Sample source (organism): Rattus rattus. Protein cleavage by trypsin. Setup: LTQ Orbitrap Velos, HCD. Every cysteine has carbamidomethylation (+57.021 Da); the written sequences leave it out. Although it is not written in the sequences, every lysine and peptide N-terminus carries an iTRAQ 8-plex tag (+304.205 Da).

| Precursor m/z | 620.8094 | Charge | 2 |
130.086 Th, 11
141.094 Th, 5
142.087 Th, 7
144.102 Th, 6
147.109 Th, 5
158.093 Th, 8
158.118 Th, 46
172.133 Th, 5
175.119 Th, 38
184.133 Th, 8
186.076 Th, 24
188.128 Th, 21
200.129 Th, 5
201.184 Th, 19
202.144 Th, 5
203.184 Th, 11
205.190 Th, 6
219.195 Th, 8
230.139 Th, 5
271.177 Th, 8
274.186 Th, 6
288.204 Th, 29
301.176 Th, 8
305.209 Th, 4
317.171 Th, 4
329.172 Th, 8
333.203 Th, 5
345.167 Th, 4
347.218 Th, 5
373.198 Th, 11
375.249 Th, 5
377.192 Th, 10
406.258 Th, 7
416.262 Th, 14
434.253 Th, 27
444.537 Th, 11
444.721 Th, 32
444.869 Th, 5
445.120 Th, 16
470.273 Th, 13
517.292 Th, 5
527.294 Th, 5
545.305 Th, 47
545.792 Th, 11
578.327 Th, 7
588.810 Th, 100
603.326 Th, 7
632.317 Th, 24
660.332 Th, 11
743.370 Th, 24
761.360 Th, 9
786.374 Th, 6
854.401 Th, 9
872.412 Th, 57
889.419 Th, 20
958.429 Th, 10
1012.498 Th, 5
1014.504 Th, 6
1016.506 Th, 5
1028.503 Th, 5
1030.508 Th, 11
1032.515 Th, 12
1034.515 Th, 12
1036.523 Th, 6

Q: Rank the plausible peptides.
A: EM(ox)DEQIR [99%]

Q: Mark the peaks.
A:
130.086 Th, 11 [n/a]
141.094 Th, 5 [n/a]
142.087 Th, 7 [n/a]
144.102 Th, 6 [n/a]
147.109 Th, 5 [n/a]
158.093 Th, 8 [y1-NH3]
158.118 Th, 46 [n/a]
172.133 Th, 5 [n/a]
175.119 Th, 38 [y1]
184.133 Th, 8 [n/a]
186.076 Th, 24 [n/a]
188.128 Th, 21 [n/a]
200.129 Th, 5 [n/a]
201.184 Th, 19 [n/a]
202.144 Th, 5 [n/a]
203.184 Th, 11 [n/a]
205.190 Th, 6 [n/a]
219.195 Th, 8 [n/a]
230.139 Th, 5 [n/a]
271.177 Th, 8 [y2-NH3]
274.186 Th, 6 [n/a]
288.204 Th, 29 [y2]
301.176 Th, 8 [n/a]
305.209 Th, 4 [cleaved tag]
317.171 Th, 4 [n/a]
329.172 Th, 8 [n/a]
333.203 Th, 5 [n/a]
345.167 Th, 4 [n/a]
347.218 Th, 5 [n/a]
373.198 Th, 11 [n/a]
375.249 Th, 5 [n/a]
377.192 Th, 10 [n/a]
406.258 Th, 7 [a1]
416.262 Th, 14 [y3]
434.253 Th, 27 [b1]
444.537 Th, 11 [n/a]
444.721 Th, 32 [n/a]
444.869 Th, 5 [n/a]
445.120 Th, 16 [n/a]
470.273 Th, 13 [n/a]
517.292 Th, 5 [b2-CH4SO]
527.294 Th, 5 [y4-H2O]
545.305 Th, 47 [y4]
545.792 Th, 11 [n/a]
578.327 Th, 7 [n/a]
588.810 Th, 100 [p-CH4SO²⁺]
603.326 Th, 7 [n/a]
632.317 Th, 24 [b3-CH4SO]
660.332 Th, 11 [y5]
743.370 Th, 24 [y6-CH4SO]
761.360 Th, 9 [b4-CH4SO]
786.374 Th, 6 [n/a]
854.401 Th, 9 [n/a]
872.412 Th, 57 [n/a]
889.419 Th, 20 [b5-CH4SO]
958.429 Th, 10 [n/a]
1012.498 Th, 5 [n/a]
1014.504 Th, 6 [n/a]
1016.506 Th, 5 [n/a]
1028.503 Th, 5 [n/a]
1030.508 Th, 11 [n/a]
1032.515 Th, 12 [n/a]
1034.515 Th, 12 [n/a]
1036.523 Th, 6 [n/a]

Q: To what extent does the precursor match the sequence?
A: The error is -2.4 ppm relative to the theoretical m/z of 620.8109.

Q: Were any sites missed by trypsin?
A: Zero.

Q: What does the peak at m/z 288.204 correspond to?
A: The peak at m/z 288.204 is assigned to y2, which represents the last 2 residues (IR), charge 1+.

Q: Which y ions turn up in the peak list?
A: y1, y2, y3, y4 and y5.